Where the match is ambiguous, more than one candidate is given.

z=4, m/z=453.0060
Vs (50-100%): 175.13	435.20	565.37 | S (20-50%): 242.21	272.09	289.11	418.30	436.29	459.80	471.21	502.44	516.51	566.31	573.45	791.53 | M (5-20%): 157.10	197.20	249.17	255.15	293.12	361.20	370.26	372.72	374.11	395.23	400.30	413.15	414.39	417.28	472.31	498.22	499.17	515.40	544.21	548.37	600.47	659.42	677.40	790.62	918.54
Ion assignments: 175.13 [y1], 289.11 [y2], 565.37 [y4], 242.21 [b2], 370.26 [b3], 498.22 [b4], 395.23 [b6 2+], 918.54 [b7], 459.80 [b7 2+], 516.51 [b8 2+], 573.45 [b9 2+], 157.10 [y1-H2O], 435.20 [y3-NH3], 566.31 [y4 iso1]
First choice: LKQQKYEINVLYNR
Estimated confidence: confident, 99%
Mods: none; Calculated mass: 1807.9945 Da; Error: +0.2 ppm; Matched intensity: 48%; Bond coverage: 10 of 13; Protein: Troponin T, slow skeletal muscle (Tnnt1, O88346); Organism: Mus musculus

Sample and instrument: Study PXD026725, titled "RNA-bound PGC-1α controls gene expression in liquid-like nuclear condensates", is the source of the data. In terms of species, the sample is from Mus musculus. Peptides were produced with trypsin as the protease. The fragment scans are low resolution (about ±0.5 m/z).